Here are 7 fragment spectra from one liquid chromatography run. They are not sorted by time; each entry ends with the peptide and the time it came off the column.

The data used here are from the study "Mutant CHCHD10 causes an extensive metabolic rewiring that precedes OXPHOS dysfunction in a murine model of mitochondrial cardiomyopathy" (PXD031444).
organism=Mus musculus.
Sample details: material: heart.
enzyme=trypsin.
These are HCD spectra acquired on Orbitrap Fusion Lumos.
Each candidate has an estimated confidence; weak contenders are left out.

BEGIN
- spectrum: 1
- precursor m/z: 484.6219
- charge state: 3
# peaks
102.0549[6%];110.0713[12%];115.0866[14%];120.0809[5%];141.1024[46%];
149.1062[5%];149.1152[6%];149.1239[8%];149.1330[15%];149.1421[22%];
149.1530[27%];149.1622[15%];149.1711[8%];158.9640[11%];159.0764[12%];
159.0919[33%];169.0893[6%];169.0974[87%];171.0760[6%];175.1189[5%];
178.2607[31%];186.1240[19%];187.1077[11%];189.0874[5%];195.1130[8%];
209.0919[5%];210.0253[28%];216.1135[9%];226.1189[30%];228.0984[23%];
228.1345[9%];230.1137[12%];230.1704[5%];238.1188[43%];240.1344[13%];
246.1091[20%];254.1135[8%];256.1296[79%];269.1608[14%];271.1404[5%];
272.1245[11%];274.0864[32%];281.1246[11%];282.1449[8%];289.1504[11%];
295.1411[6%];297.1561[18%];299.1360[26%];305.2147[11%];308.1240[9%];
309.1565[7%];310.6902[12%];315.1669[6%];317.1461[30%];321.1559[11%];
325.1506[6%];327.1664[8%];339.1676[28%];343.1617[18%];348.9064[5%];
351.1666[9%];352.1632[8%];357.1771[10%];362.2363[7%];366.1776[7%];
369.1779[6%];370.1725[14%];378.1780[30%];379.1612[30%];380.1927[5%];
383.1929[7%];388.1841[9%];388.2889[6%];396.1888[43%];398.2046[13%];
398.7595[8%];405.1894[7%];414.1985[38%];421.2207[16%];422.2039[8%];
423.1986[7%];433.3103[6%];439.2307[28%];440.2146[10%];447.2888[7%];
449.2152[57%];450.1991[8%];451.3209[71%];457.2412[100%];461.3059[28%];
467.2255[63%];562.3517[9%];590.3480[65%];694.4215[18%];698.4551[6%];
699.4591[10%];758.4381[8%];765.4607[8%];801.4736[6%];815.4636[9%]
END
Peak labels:
m/z 451.3209: y1
m/z 694.4215: y3
m/z 765.4607: y4
m/z 362.2363: b1
m/z 461.3059: b2
m/z 590.3480: b3
m/z 758.4381: b5
m/z 815.4636: b6
m/z 310.6902: y2-17^2+
m/z 433.3103: a2
m/z 562.3517: a3
m/z 102.0549: imm. E
m/z 159.0919: imm. W
m/z 305.2147: cleaved tag
Best match: [TMTpro]-GVEPAGWK[TMTpro]
Match confidence: 99%
tR = 48.4 min

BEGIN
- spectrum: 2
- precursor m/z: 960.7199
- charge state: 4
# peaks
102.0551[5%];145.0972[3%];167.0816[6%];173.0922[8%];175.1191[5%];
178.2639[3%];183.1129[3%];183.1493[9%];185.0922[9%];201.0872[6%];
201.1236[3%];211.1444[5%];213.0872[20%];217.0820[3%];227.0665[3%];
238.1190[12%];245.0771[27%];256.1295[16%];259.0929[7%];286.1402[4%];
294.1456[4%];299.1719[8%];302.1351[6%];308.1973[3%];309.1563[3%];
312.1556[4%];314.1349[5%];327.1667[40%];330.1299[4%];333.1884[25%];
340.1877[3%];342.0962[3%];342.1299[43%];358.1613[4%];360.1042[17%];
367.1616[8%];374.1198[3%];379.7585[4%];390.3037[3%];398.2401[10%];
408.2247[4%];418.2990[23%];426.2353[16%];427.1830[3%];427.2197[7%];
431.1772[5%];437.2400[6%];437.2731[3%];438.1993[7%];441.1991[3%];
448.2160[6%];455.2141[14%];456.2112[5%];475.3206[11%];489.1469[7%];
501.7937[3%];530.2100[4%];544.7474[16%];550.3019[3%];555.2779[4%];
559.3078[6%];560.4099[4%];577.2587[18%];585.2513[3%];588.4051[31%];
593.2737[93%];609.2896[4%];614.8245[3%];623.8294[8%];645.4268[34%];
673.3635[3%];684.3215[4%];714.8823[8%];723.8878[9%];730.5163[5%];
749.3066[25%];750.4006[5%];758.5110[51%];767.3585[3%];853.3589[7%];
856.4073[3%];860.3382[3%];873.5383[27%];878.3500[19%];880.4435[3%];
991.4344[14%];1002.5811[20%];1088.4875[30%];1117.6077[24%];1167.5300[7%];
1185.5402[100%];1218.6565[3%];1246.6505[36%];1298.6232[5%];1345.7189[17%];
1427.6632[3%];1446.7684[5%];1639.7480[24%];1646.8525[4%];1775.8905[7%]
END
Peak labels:
m/z 175.1191: y1
m/z 333.1884: y3
m/z 448.2160: y4
m/z 577.2587: y5
m/z 749.3066: y7
m/z 878.3500: y8
m/z 991.4344: y9
m/z 1088.4875: y10
m/z 544.7474: y10^2+
m/z 1185.5402: y11
m/z 593.2737: y11^2+
m/z 1298.6232: y12
m/z 1427.6632: y13
m/z 1639.7480: y15
m/z 418.2990: b1
m/z 475.3206: b2
m/z 588.4051: b3
m/z 645.4268: b4
m/z 758.5110: b5
m/z 873.5383: b6
m/z 1002.5811: b7
m/z 1117.6077: b8
m/z 1246.6505: b9
m/z 1345.7189: b10
m/z 1446.7684: b11
m/z 1646.8525: b13
m/z 1775.8905: b14
m/z 860.3382: y8-18
m/z 1167.5300: y11-18
m/z 390.3037: a1
m/z 560.4099: a3
m/z 730.5163: a5
m/z 1218.6565: a9
m/z 145.0972: internal-TA-28
m/z 167.0816: internal-PS-18
m/z 173.0922: internal-TA
m/z 183.1129: internal-VT-18
m/z 183.1493: internal-IP-28
m/z 185.0922: internal-PS
m/z 201.0872: internal-AE
m/z 201.1236: internal-VT
m/z 211.1444: internal-IP
m/z 213.0872: internal-PD
m/z 217.0820: internal-DE-28
m/z 227.0665: internal-DE-18
m/z 238.1190: internal-PSA-18
m/z 245.0771: internal-DE
m/z 256.1295: internal-PSA
m/z 259.0929: internal-EE
m/z 286.1402: internal-GID
m/z 302.1351: internal-TAE
m/z 308.1973: internal-IPP
m/z 312.1556: internal-VPD
m/z 314.1349: internal-EPS
m/z 327.1667: internal-PSAA
m/z 330.1299: internal-AEE
m/z 340.1877: internal-EIP
m/z 342.0962: internal-DED-18
m/z 342.1299: internal-PDE
m/z 358.1613: internal-IDE
m/z 360.1042: internal-DED
m/z 374.1198: internal-EDE
m/z 426.2353: internal-PSAAV
m/z 427.1830: internal-AEEP
m/z 431.1772: internal-TAEE
m/z 437.2400: internal-EIPP
m/z 441.1991: internal-VPDE
m/z 455.2141: internal-PDEI
m/z 489.1469: internal-DEDE
m/z 609.2896: internal-PPLEGD
m/z 102.0551: imm. E
Best match: [TMTpro]-LGLGIDEDEVTAEEPSAAVPDEIPPLEGDEDASR
Match confidence: 99%
tR = 91.2 min

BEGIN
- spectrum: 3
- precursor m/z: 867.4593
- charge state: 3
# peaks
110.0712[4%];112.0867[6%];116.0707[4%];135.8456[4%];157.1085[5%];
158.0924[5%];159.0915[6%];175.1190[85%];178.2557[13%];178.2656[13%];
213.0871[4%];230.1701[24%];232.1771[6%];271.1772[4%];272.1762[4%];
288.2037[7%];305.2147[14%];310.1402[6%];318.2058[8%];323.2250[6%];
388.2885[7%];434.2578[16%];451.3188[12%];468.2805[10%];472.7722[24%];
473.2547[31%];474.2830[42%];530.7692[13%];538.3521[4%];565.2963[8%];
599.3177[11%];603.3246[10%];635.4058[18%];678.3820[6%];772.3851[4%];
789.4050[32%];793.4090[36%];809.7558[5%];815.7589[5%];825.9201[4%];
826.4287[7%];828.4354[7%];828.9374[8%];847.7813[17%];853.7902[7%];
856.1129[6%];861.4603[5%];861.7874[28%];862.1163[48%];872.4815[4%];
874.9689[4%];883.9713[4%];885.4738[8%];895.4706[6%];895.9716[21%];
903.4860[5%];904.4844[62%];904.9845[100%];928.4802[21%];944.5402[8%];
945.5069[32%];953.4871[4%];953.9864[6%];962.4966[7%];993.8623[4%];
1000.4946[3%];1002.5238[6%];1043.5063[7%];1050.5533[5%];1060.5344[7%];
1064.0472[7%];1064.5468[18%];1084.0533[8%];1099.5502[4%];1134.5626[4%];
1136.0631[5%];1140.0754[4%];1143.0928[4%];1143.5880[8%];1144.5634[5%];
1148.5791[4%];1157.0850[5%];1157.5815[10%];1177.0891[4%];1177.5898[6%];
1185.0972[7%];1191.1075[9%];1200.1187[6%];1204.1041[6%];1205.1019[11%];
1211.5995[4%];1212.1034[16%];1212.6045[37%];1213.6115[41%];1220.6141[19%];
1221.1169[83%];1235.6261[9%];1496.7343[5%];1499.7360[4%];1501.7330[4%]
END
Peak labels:
m/z 175.1190: y1
m/z 288.2037: y2
m/z 474.2830: y3
m/z 603.3246: y4
m/z 789.4050: y5
m/z 945.5069: y6
m/z 473.2547: y6^2+
m/z 1060.5344: y7
m/z 530.7692: y7^2+
m/z 904.4844: y10^2+
m/z 1084.0533: y13^2+
m/z 434.2578: b1
m/z 565.2963: b2
m/z 678.3820: b3
m/z 793.4090: b4
m/z 828.4354: b8^2+
m/z 1064.0472: b11^2+
m/z 1157.0850: b12^2+
m/z 157.1085: y1-18
m/z 158.0924: y1-17
m/z 271.1772: y2-17
m/z 772.3851: y5-17
m/z 928.4802: y6-17
m/z 1043.5063: y7-17
m/z 895.4706: y10-18^2+
m/z 895.9716: y10-17^2+
m/z 953.4871: y11-17^2+
m/z 1148.5791: b12-17^2+
m/z 861.4603: p-18^3+
m/z 861.7874: p-17^3+
m/z 112.0867: imm. R-17
m/z 159.0915: imm. W
m/z 305.2147: cleaved tag
m/z 828.9374: b8^2+ isotope
m/z 862.1163: p-17^3+ isotope
m/z 904.9845: y10^2+ isotope
m/z 953.9864: y11-17^2+ isotope
m/z 1157.5815: b12^2+ isotope
Best match: [TMTpro]-EMIDK[TMTpro]WEDRWEWLR
Match confidence: 99%
tR = 84.9 min

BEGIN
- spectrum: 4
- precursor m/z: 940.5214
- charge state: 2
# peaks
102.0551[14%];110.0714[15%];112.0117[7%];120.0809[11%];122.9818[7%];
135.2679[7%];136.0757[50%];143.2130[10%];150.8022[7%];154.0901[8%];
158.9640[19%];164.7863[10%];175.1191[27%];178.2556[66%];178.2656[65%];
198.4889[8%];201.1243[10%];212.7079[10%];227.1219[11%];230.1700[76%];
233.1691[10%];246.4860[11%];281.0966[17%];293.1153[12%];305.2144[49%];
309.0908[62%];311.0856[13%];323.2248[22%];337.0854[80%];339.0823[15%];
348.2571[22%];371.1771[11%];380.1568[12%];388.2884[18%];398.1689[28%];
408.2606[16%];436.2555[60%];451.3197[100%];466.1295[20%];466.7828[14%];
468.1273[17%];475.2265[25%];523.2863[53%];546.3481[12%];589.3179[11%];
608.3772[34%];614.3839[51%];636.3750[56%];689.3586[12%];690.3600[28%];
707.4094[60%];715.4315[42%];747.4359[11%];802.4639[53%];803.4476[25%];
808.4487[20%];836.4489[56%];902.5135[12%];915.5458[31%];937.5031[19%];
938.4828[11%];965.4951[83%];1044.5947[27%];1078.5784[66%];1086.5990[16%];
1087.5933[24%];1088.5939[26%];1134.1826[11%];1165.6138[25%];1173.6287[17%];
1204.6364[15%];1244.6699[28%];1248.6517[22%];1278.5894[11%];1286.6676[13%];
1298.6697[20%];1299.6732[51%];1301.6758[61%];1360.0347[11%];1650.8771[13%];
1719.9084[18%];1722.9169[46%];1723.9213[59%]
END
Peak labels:
m/z 451.3197: y1
m/z 614.3839: y2
m/z 715.4315: y3
m/z 802.4639: y4
m/z 915.5458: y5
m/z 1044.5947: y6
m/z 1173.6287: y7
m/z 1244.6699: y8
m/z 436.2555: b1
m/z 523.2863: b2
m/z 636.3750: b3
m/z 707.4094: b4
m/z 836.4489: b5
m/z 965.4951: b6
m/z 1078.5784: b7
m/z 1165.6138: b8
m/z 1248.6517: b9-18
m/z 408.2606: a1
m/z 608.3772: a3
m/z 937.5031: a6
m/z 102.0551: imm. E
m/z 136.0757: imm. Y
m/z 305.2144: cleaved tag
Best match: [TMTpro]-MSLAEELSTYK[TMTpro]
Match confidence: 99%
tR = 79.9 min

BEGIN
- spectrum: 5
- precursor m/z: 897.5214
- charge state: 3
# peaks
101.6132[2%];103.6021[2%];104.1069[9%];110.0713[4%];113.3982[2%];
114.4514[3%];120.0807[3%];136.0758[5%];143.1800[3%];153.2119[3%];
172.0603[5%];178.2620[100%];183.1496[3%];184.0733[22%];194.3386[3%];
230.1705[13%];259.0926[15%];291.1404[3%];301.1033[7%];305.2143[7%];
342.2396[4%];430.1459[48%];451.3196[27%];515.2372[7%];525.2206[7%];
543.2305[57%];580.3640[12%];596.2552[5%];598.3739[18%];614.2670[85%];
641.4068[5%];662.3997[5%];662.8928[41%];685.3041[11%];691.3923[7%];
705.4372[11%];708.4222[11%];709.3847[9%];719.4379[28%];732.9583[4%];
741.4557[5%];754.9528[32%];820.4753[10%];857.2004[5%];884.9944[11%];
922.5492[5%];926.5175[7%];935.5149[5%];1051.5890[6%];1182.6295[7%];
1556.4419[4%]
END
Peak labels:
m/z 451.3196: y1
m/z 580.3640: y2
m/z 708.4222: y3
m/z 922.5492: y5
m/z 1051.5890: y6
m/z 1182.6295: y7
m/z 598.3739: b5^2+
m/z 662.8928: b6^2+
m/z 719.4379: b7^2+
m/z 754.9528: b8^2+
m/z 820.4753: b9^2+
m/z 884.9944: b10^2+
m/z 935.5149: b11^2+
m/z 691.3923: y3-17
m/z 926.5175: b11-18^2+
m/z 305.2143: cleaved tag
Best match: [TMTpro]-K[TMTpro]VMLDELAMETLQEK[TMTpro]
Match confidence: 90%
tR = 94.4 min

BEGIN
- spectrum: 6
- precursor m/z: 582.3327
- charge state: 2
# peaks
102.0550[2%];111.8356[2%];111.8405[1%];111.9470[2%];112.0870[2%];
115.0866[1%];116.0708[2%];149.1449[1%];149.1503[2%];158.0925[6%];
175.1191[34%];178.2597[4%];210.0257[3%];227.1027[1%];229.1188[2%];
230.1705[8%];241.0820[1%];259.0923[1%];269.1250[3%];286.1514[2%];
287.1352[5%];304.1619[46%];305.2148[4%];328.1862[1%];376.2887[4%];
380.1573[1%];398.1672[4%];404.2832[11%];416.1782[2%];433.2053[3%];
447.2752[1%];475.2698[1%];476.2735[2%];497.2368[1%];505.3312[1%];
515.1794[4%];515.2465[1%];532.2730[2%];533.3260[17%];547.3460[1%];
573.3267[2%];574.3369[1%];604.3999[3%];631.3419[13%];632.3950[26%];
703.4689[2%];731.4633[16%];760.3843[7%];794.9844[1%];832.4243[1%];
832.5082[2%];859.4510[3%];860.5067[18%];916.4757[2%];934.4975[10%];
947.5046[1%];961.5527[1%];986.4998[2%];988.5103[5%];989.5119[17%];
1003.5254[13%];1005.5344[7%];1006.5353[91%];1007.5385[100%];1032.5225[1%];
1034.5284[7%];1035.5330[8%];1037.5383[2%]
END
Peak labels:
m/z 175.1191: y1
m/z 304.1619: y2
m/z 433.2053: y3
m/z 532.2730: y4
m/z 631.3419: y5
m/z 760.3843: y6
m/z 404.2832: b1
m/z 533.3260: b2
m/z 632.3950: b3
m/z 731.4633: b4
m/z 860.5067: b5
m/z 158.0925: y1-17
m/z 286.1514: y2-18
m/z 287.1352: y2-17
m/z 416.1782: y3-17
m/z 515.2465: y4-17
m/z 376.2887: a1
m/z 505.3312: a2
m/z 604.3999: a3
m/z 703.4689: a4
m/z 832.5082: a5
m/z 573.3267: p-18^2+
m/z 328.1862: internal-EVV
m/z 102.0550: imm. E
m/z 112.0870: imm. R-17
m/z 305.2148: cleaved tag
Best match: [TMTpro]-VEVVEER
Match confidence: 99%
tR = 29.4 min

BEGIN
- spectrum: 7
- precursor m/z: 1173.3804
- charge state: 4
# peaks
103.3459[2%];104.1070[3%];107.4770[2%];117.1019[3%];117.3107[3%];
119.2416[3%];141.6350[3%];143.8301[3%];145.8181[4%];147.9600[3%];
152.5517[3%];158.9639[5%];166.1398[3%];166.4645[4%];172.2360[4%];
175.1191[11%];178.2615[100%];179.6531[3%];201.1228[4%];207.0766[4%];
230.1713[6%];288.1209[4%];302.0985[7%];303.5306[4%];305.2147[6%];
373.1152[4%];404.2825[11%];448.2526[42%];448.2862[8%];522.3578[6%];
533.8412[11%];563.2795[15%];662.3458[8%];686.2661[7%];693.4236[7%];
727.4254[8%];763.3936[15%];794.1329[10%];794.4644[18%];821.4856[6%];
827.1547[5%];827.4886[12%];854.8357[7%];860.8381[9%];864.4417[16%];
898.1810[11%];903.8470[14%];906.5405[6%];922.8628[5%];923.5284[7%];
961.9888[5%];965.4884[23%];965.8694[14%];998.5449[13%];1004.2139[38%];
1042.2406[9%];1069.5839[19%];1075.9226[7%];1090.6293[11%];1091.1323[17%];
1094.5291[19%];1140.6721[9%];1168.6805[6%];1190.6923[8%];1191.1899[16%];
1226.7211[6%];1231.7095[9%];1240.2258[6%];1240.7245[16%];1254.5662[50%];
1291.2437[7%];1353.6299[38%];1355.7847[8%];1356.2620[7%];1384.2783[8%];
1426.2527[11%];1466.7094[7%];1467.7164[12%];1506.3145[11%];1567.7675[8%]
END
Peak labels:
m/z 175.1191: y1
m/z 448.2526: y4
m/z 563.2795: y5
m/z 662.3458: y6
m/z 763.3936: y7
m/z 864.4417: y8
m/z 965.4884: y9
m/z 1094.5291: y10
m/z 1254.5662: y11
m/z 1353.6299: y12
m/z 1466.7094: y13
m/z 1567.7675: y14
m/z 404.2825: b1
m/z 533.8412: b4^2+
m/z 1090.6293: b14^2+
m/z 727.4254: b14^3+
m/z 1190.6923: b16^2+
m/z 794.1329: b16^3+
m/z 1240.2258: b17^2+
m/z 827.1547: b17^3+
m/z 860.8381: b18^3+
m/z 903.8470: b19^3+
m/z 922.8628: b20^3+
m/z 965.8694: b21^3+
m/z 1004.2139: b22^3+
m/z 1231.7095: b17-17^2+
m/z 201.1228: internal-SI
m/z 288.1209: internal-TEG
m/z 302.0985: internal-GED
m/z 305.2147: cleaved tag
m/z 794.4644: b16^3+ isotope
m/z 827.4886: b17^3+ isotope
m/z 1091.1323: b14^2+ isotope
m/z 1191.1899: b16^2+ isotope
m/z 1240.7245: b17^2+ isotope
m/z 1467.7164: y13 isotope
Best match: [TMTpro]-VTEK[TMTpro]PSIFSRPLTDVTVTEGEDLTLVC[Carbamidomethyl]ETTTVDSSVR
Match confidence: 90%
tR = 93.0 min